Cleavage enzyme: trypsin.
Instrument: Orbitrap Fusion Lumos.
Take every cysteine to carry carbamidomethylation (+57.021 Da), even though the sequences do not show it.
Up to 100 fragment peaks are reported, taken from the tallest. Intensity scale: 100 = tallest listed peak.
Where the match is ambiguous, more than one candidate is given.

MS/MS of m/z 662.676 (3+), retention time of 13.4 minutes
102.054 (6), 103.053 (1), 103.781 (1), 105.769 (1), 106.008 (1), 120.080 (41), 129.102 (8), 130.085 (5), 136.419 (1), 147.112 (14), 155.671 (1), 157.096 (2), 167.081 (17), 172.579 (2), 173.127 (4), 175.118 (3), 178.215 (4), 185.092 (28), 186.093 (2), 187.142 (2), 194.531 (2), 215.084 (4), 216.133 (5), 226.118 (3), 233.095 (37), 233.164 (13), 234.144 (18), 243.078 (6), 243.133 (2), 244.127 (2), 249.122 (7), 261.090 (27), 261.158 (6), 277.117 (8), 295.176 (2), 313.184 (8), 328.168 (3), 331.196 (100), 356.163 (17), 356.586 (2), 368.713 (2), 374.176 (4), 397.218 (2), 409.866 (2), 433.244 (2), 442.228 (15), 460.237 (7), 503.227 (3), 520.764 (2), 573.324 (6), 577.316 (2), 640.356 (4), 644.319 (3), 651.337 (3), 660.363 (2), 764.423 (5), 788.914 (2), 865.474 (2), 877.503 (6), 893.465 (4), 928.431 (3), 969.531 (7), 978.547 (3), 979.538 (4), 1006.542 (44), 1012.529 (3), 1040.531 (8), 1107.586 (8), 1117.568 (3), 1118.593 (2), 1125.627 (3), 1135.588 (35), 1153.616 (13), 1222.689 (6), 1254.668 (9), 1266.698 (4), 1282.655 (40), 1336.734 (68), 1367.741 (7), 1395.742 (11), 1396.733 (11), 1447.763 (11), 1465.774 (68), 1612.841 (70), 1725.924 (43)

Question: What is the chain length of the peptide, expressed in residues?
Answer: It has 17 residues.

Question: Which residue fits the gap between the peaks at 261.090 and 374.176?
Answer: The two peaks differ by 113.086; this matches leucine or isoleucine (L/I), residue mass 113.084.

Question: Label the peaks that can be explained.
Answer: 147.112 y1 | 234.144 y2 | 331.196 y3 | 460.237 y4 | 573.324 y5 | 969.531 y8 | 1125.627 y9 | 1222.689 y10 | 640.356 y11²⁺ | 1336.734 y12 | 1465.774 y13 | 1612.841 y14 | 1725.924 y15 | 261.090 b2 | 374.176 b3 | 129.102 y1-H2O | 130.085 y1-NH3 | 216.133 y2-H2O | 313.184 y3-H2O | 157.096 y3-H2O²⁺ | 442.228 y4-H2O | 660.363 y12-NH3²⁺ | 1447.763 y13-H2O | 243.078 b2-H2O | 356.163 b3-H2O | 503.227 b4-H2O | 102.054 a1 | 233.095 a2 | 167.081 int. PS-H2O | 185.092 int. PS | 233.164 int. LF-CO | 243.133 int. LE | 249.122 int. FE-CO | 261.158 int. LF | 277.117 int. FE | 397.218 int. PWI | 120.080 immonium F | 186.093 int. PS M+1

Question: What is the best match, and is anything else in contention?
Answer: EMLFEGGPRPWILEPSK 0.99

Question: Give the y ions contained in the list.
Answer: y1, y2, y3, y4, y5, y8, y9, y10, y11, y12, y13, y14 and y15.

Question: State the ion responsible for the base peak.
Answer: The peak at m/z 331.196 comes from y3, that is, the last 3 residues (PSK), charge 1+.

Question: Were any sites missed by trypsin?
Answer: No missed sites.

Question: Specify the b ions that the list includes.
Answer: b2 and b3.